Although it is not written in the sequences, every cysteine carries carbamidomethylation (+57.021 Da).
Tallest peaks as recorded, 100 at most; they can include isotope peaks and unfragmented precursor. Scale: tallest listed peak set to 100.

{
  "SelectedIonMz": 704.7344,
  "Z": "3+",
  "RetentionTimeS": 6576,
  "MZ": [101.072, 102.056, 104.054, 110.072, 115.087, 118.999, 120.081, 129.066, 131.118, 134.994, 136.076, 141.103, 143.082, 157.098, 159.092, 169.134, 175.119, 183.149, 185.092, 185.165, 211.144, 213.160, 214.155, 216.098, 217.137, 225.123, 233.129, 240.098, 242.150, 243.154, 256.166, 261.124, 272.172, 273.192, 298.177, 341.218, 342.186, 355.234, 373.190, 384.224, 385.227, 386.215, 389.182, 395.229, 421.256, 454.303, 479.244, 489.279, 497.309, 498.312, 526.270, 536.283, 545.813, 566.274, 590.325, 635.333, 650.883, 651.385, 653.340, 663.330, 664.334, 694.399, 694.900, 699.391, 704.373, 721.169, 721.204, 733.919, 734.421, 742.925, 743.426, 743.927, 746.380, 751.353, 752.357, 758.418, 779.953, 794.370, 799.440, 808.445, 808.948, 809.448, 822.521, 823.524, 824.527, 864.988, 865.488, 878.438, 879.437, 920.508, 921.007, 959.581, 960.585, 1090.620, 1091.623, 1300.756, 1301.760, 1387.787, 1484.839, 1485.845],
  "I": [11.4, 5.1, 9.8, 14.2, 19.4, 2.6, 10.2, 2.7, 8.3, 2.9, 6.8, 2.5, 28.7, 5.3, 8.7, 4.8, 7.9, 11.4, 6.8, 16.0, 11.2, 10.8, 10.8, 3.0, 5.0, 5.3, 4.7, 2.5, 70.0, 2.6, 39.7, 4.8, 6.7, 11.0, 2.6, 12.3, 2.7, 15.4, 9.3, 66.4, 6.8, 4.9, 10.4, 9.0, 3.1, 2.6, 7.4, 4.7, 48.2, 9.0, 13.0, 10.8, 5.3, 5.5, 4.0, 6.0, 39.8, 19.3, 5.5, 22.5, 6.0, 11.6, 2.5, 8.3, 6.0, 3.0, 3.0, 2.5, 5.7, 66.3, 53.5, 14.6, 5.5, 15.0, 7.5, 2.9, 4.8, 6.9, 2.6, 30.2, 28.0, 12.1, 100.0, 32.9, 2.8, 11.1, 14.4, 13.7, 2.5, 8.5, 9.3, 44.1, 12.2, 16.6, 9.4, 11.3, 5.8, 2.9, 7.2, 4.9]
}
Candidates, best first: {"[Carbamyl]-VIQLMPSPIMHPLILNPR": "99%"}
Mods: carbamylation on the N-terminus
Bonds covered: 13 of 17
From protein: Transcription factor ETV6 (ETV6, P41212)
Residues: 265-282
Species: Homo sapiens
Order not fixed by the main ion series: P8-I9, P12-L15
Assignments: 101.072 = imm. Q; 104.054 = imm. M; 110.072 = imm. H; 115.087 = a1; 143.082 = b1; 157.098 = int. PS-CO; 175.119 = y1; 183.149 = int. PI-CO; 185.092 = int. PS; 211.144 = int. PI; 214.155 = int. IQ-CO; 242.150 = int. IQ; 243.154 = int. IQ 13C; 256.166 = b2; 272.172 = y2; 298.177 = int. SPI; 341.218 = int. ILN; 342.186 = int. LMP; 355.234 = int. IQL; 373.190 = int. QLM; 384.224 = b3; 385.227 = b3 13C; 386.215 = y3; 395.229 = int. PSPI; 454.303 = int. LILN; 479.244 = int. PIMH; 497.309 = b4; 498.312 = b4 13C; 526.270 = int. PSPIM; 545.813 = y9++; 650.883 = y11++; 651.385 = y11++ 13C; 663.330 = int. PSPIMH; 664.334 = int. PSPIMH 13C; 694.399 = y12++; 694.900 = y12++ 13C; 733.919 = y13-H2O++; 742.925 = y13++; 743.426 = y13++ 13C; 743.927 = y13++ 13C2; 799.440 = y14-H2O++; 808.445 = y14++; 808.948 = y14++ 13C; 809.448 = y14++ 13C2; 822.521 = y7; 823.524 = y7 13C; 824.527 = y7 13C2; 864.988 = y15++; 865.488 = y15++ 13C; 920.508 = y16-NH3++; 921.007 = y16-NH3++ 13C; 959.581 = y8; 960.585 = y8 13C; 1090.620 = y9; 1091.623 = y9 13C; 1300.756 = y11; 1301.760 = y11 13C; 1387.787 = y12; 1484.839 = y13; 1485.845 = y13 13C

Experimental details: The sample is from Homo sapiens. Recorded for this sample: strain: U2OS; material: cells; method: Q Exactive HF. The digestion used trypsin. Fragmentation: HCD.